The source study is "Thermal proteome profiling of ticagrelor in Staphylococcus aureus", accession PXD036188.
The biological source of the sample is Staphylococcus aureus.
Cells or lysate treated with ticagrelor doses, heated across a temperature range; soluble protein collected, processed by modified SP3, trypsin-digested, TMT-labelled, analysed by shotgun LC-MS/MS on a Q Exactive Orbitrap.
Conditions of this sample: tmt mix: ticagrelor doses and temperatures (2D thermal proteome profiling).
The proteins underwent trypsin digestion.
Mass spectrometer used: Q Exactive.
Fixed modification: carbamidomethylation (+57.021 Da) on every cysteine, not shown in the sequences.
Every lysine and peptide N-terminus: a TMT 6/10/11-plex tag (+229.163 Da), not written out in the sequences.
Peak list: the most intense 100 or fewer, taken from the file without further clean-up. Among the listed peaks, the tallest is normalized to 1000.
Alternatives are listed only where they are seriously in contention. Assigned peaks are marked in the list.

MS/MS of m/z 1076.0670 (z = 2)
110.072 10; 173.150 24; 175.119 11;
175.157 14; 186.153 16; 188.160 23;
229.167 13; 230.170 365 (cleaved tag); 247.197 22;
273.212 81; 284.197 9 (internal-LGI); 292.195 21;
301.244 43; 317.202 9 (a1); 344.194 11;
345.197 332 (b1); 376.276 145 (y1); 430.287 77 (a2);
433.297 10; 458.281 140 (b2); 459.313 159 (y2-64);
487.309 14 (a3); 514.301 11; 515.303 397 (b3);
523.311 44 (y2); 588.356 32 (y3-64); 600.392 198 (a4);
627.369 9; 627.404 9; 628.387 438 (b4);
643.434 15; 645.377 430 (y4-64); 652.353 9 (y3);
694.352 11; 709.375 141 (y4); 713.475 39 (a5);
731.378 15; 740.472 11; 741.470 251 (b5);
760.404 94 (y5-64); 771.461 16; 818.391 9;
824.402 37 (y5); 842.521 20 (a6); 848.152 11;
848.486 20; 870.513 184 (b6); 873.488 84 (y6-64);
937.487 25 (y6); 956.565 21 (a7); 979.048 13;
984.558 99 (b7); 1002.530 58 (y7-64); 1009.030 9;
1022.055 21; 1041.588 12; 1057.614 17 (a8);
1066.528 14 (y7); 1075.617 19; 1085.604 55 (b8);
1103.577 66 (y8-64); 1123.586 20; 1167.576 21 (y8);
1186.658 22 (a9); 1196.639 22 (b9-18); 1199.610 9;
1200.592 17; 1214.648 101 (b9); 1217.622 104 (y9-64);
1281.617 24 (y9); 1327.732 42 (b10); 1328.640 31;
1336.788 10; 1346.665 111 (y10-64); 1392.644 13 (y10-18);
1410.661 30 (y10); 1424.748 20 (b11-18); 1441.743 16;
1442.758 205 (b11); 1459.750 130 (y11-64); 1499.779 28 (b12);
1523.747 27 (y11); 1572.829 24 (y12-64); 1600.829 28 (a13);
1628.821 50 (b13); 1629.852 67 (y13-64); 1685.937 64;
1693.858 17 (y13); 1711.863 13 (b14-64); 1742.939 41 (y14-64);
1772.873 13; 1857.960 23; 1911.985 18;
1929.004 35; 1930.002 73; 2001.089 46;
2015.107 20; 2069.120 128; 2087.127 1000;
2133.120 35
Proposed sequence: DLGIIENTELDGEM(+15.99)K
Match confidence: 0.99
Lower-ranked matches: none close
PTMs: oxidation on M14
Calculated monoisotopic mass: 2150.1182 Da
Precursor error: +0.6 ppm
Explained intensity: 71%
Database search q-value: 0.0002
Observed mass: 2150.119 Da
Residues whose order the peaks leave open: none